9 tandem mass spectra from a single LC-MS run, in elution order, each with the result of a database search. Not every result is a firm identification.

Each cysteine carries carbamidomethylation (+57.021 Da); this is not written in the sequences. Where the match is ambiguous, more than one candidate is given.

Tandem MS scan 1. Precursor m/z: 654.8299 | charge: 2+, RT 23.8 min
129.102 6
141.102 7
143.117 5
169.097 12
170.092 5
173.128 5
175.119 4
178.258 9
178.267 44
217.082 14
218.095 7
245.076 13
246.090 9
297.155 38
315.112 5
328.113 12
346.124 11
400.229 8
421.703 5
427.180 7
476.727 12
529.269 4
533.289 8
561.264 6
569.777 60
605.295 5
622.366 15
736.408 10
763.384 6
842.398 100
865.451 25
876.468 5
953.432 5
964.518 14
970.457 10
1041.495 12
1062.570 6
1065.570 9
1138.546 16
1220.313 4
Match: VAPAQPSEEGPAR
How sure: confident, 99%
Mods: none
Formula: C55H89N17O20
Theoretical neutral mass: 1307.6470 Da
Mass error: -1.3 ppm
Ions assigned: 175.119 = y_1 | 400.229 = y_4 | 529.269 = y_5 | 842.398 = y_8 | 421.703 = y_8(2+) | 970.457 = y_9 | 1041.495 = y_10 | 1138.546 = y_11 | 569.777 = y_11(2+) | 605.295 = y_12(2+) | 953.432 = y_9-NH3 | 476.727 = y_9-H2O(2+) | 561.264 = y_11-NH3(2+) | 143.117 = a_2 | 141.102 = AP-CO internal | 169.097 = AP internal | 217.082 = SE internal | 297.155 = PAQ internal | 328.113 = SEE-H2O internal | 346.124 = SEE internal

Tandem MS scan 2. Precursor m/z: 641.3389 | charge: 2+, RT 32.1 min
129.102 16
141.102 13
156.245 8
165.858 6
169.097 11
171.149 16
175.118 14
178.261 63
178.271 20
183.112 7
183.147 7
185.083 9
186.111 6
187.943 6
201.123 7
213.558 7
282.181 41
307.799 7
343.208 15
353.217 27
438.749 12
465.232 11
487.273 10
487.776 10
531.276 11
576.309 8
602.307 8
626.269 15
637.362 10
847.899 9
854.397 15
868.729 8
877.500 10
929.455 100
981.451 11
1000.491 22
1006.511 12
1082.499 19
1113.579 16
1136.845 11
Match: APLAPTEAPDTAK
How sure: fairly confident, 90%
Mods: none
Formula: C56H92N14O20
Theoretical neutral mass: 1280.6612 Da
Mass error: +1.6 ppm
Ions assigned: 531.276 = y_5 | 929.455 = y_9 | 465.232 = y_9(2+) | 1000.491 = y_10 | 1113.579 = y_11 | 169.097 = b_2 | 282.181 = b_3 | 353.217 = b_4 | 129.102 = y_1-H2O | 201.123 = y_2-NH3 | 141.102 = a_2

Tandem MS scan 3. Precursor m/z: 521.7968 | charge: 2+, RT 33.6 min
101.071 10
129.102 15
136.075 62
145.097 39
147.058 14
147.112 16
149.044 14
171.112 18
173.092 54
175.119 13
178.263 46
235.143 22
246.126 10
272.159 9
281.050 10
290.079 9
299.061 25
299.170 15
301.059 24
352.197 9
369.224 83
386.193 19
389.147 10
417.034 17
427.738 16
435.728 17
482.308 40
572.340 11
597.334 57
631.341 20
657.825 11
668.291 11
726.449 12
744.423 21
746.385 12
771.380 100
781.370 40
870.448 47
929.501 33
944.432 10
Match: LGQLENLQK
How sure: fairly confident, 90%
Mods: none
Formula: C45H79N13O15
Theoretical neutral mass: 1041.5819 Da
Mass error: -2.7 ppm
Ions assigned: 147.112 = y_1 | 631.341 = y_5 | 744.423 = y_6 | 929.501 = y_8 | 171.112 = b_2 | 299.170 = b_3 | 129.102 = y_1-H2O | 427.738 = y_7-H2O(2+) | 101.071 = imm(Q)

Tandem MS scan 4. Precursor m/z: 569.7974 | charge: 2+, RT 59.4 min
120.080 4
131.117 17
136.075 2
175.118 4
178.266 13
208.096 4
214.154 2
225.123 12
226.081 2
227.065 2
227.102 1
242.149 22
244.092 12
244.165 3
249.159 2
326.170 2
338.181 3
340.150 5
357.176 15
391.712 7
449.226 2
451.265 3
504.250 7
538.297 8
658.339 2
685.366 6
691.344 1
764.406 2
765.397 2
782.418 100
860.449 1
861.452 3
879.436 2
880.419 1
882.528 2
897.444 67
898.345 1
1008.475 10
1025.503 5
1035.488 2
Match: LQDPFSLYR
How sure: confident, 99%
Mods: none
Formula: C53H79N13O15
Theoretical neutral mass: 1137.5819 Da
Mass error: -1.4 ppm
Ions assigned: 175.118 = y_1 | 338.181 = y_2 | 451.265 = y_3 | 538.297 = y_4 | 685.366 = y_5 | 782.418 = y_6 | 391.712 = y_6(2+) | 897.444 = y_7 | 449.226 = y_7(2+) | 1025.503 = y_8 | 242.149 = b_2 | 357.176 = b_3 | 764.406 = y_6-H2O | 765.397 = y_6-NH3 | 879.436 = y_7-H2O | 880.419 = y_7-NH3 | 1008.475 = y_8-NH3 | 504.250 = y_8-H2O(2+) | 225.123 = b_2-NH3 | 340.150 = b_3-NH3 | 214.154 = a_2 | 244.092 = QD internal | 120.080 = imm(F) | 136.075 = imm(Y)

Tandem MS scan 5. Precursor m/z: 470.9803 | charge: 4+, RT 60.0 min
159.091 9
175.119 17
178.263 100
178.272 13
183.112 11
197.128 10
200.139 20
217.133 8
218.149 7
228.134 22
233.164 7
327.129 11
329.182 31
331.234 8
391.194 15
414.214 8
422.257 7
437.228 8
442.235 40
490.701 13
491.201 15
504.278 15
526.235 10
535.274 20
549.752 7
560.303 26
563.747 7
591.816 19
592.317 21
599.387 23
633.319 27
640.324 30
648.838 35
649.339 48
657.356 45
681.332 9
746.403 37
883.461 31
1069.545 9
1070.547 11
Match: no confident match
A peptide near this m/z would explain some peaks: INLWHLEITDR, charge 3, m/z 470.59; its peaks: 175.119 = y_1 | 228.134 = b_2 | 391.194 = y_3 | 504.278 = y_4 | 633.319 = y_5 | 746.403 = y_6 | 883.461 = y_7 | 1069.545 = y_8

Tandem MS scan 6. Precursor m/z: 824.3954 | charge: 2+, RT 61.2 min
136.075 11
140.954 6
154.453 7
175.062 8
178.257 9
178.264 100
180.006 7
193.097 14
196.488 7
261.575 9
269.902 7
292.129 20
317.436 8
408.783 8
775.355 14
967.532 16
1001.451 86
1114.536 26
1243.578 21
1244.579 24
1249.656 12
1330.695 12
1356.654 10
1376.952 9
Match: GYAIELPEDIEENR
How sure: fairly confident, 90%
Mods: none
Formula: C71H110N18O27
Theoretical neutral mass: 1646.7788 Da
Mass error: -1.5 ppm
Ions assigned: 775.355 = y_6 | 1001.451 = y_8 | 1114.536 = y_9 | 1243.578 = y_10 | 1356.654 = y_11 | 292.129 = b_3 | 193.097 = a_2 | 136.075 = imm(Y) | 1244.579 = y_10 iso1

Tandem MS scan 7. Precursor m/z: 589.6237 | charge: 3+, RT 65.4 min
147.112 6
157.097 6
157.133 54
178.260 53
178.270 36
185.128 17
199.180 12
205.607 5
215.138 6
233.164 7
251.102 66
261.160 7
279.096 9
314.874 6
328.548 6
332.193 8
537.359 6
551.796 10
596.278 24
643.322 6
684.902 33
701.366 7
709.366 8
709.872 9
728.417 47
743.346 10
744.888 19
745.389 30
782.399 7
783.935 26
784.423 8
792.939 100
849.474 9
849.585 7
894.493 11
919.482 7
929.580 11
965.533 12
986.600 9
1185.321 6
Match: DYADSIHAIFVETSAK
How sure: fairly confident, 90%
Mods: none
Formula: C79H119N19O27
Theoretical neutral mass: 1765.8523 Da
Mass error: -1.7 ppm
Ions assigned: 147.112 = y_1 | 894.493 = y_8 | 965.533 = y_9 | 551.796 = y_10(2+) | 709.366 = y_13(2+) | 744.888 = y_14(2+) | 279.096 = b_2 | 251.102 = a_2 | 709.872 = y_13(2+) iso1 | 745.389 = y_14(2+) iso1

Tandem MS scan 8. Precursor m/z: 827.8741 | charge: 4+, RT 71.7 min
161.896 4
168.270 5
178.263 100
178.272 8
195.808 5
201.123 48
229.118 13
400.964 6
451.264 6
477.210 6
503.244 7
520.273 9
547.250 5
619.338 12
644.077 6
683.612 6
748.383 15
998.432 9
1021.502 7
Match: unassigned

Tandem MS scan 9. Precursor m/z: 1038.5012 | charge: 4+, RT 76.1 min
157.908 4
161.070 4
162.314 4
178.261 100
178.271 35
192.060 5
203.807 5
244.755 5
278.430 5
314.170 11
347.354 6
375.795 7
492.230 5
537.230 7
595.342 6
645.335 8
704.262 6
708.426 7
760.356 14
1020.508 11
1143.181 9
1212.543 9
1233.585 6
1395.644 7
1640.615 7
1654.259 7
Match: EALLPLAPPQPASPAEEDKM[Oxidation]PPYDEQTQAFIDAAQEAR
How sure: tentative, 60%
Ions assigned: 645.335 = y_6 | 760.356 = y_7 | 1020.508 = y_9 | 314.170 = b_3 | 708.426 = b_7

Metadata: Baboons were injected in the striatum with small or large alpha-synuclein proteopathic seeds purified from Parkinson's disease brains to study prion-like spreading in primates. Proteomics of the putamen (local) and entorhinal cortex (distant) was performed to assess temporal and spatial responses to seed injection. Recorded for this sample: organism: Papio (baboon). Cleavage enzyme: trypsin. The peptide ions were fragmented by HCD; the mass spectrometer was Orbitrap Fusion Lumos.